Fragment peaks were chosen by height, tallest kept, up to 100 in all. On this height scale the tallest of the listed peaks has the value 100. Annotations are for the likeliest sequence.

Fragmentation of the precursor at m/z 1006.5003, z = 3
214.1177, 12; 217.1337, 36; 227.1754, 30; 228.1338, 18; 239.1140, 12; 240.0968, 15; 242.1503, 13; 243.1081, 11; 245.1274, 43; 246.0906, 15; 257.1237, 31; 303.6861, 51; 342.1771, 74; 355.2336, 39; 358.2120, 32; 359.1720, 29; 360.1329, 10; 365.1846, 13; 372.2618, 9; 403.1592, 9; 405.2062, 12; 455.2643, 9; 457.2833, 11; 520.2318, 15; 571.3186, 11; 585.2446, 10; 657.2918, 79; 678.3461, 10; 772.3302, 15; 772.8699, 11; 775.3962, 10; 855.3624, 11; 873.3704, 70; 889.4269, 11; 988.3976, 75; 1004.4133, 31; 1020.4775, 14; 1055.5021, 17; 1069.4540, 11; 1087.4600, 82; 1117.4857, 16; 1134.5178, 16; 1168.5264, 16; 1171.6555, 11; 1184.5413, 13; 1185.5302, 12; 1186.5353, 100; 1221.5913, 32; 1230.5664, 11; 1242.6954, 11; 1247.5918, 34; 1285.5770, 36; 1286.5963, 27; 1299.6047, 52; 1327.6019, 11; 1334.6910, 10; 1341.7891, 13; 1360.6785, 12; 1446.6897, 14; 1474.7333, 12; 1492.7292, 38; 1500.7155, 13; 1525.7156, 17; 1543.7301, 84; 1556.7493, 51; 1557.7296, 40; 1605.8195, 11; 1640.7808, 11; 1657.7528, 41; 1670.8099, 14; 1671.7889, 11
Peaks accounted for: 1186.5353 y11 | 1543.7301 y14 | 1087.4600 y10 | 657.2918 y6 | 988.3976 y9 | 873.3704 y8 | 1299.6047 y12 | 245.1274 internal-PF | 1657.7528 y15 | 355.2336 b3 | 217.1337 internal-PF-CO | 1247.5918 b10 | 358.2120 internal-PFI | 257.1237 internal-QQ | 227.1754 b2 | 359.1720 internal-MNL | 228.1338 internal-NL | 1525.7156 y14-H2O | 1168.5264 y11-H2O | 1117.4857 b9-NH3 | 1134.5178 b9 | 520.2318 y5 | 772.3302 y7 | 246.0906 internal-NM | 1446.6897 y13 | 1020.4775 b8 | 242.1503 internal-IQ | 1360.6785 b11 | 405.2062 y4 | 1474.7333 b12 | 889.4269 b7 | 855.3624 y8-H2O | 1230.5664 b10-NH3 | 1069.4540 y10-H2O | 1640.7808 y15-NH3 | 360.1329 internal-NMN | 775.3962 b6
Possible sequences:
#1 LIQQYENMNLINPFIVVDTN[Deamidated]HDNSGK (confidence 0.99)
Modified residues: deamidation on N20; Error: +6.3 ppm; Bond coverage: 19 of 25; Species: Streptococcus mutans; Precursor neutral mass: 3016.479 Da; Order not fixed by the main ion series: Q4-E6, N23-K26

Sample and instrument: Sample: Streptococcus mutans serotype C. The sample: material: cytoplasmic membrane; medium: Terleckyj defined medium; genotype: wild type. Enzyme: trypsin. MS instrument: Q Exactive HF.